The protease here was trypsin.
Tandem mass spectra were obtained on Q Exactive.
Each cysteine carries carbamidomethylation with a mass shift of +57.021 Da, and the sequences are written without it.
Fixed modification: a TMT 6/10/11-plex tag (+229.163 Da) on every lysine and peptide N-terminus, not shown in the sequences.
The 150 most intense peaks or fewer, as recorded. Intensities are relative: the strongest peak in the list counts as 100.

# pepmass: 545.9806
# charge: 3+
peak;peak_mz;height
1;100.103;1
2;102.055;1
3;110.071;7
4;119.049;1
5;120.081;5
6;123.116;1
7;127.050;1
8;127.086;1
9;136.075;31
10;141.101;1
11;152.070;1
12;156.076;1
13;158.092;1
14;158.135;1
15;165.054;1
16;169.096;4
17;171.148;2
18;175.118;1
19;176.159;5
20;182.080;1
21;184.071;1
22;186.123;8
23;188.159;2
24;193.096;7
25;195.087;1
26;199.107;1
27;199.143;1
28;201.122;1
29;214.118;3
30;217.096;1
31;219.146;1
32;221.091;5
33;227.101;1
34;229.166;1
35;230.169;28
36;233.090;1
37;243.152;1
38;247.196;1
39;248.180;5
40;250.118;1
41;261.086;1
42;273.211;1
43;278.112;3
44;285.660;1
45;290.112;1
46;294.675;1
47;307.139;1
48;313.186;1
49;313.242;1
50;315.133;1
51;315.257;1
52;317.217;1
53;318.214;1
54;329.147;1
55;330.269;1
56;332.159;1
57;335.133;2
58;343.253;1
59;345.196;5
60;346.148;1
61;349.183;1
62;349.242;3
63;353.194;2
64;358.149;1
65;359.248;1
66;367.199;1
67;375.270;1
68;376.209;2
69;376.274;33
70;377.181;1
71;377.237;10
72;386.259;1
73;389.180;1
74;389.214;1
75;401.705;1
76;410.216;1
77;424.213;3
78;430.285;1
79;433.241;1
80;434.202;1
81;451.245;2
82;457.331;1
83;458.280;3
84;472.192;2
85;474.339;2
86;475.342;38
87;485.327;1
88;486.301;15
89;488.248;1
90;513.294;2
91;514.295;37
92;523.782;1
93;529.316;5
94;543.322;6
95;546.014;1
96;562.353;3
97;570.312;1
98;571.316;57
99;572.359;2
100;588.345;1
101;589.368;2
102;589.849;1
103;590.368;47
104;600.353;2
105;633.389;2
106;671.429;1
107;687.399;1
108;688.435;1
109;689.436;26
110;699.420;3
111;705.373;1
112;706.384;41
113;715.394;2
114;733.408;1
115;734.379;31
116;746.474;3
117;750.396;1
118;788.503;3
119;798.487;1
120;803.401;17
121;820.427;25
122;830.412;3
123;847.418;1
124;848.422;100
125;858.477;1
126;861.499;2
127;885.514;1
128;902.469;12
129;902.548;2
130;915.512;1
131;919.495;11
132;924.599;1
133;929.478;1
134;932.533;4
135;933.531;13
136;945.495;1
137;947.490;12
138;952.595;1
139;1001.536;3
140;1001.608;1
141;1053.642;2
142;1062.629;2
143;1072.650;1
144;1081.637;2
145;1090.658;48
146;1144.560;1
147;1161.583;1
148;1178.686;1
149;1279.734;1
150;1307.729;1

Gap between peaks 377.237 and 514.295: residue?
Delta = 137.058; match: histidine (H) (residue mass 137.059).

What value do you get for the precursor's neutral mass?
M = (m/z − 1.00728) × 3 = 1634.920 Da.

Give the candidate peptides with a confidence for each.
FHGYNVVDVK (0.99)

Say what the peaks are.
848.422 -> b5, 571.316 -> b3, 590.368 -> y3, 706.384 -> a4, 475.342 -> y2, 514.295 -> b2, 376.274 -> y1, 734.379 -> b4, 136.075 -> imm Y, 230.169 -> cleaved tag, 689.436 -> y4, 820.427 -> a5, 486.301 -> a2, 947.490 -> b6, 919.495 -> a6, 377.237 -> b1, 186.123 -> internal NV-CO, 110.071 -> imm H, 193.096 -> internal GY-CO, 543.322 -> a3, 120.081 -> imm F, 221.091 -> internal GY, 788.503 -> y5, 278.112 -> internal YN, 214.118 -> internal NV, 349.242 -> a1, 830.412 -> b5-H2O, 171.148 -> internal VV-CO, 335.133 -> internal GYN, 902.548 -> y6, 472.192 -> internal HGYN, 572.359 -> y3-H2O, 929.478 -> b6-H2O, 195.087 -> internal HG, 1161.583 -> b8, 250.118 -> internal YN-CO, 671.429 -> y4-H2O, 359.248 -> y1-NH3, 1144.560 -> b8-NH3, 199.143 -> internal VV, 434.202 -> internal GYNV, 377.181 -> internal YNV, 523.782 -> b7(2+), 313.186 -> internal NVV, 358.149 -> internal HGY, 457.331 -> y2-H2O, 885.514 -> y6-NH3

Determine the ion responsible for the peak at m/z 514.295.
m/z 514.295 = b2; the first 2 residues (FH), charge 1+.

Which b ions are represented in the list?
b1, b2, b3, b4, b5, b6, b7 and b8.

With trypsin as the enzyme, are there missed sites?
None.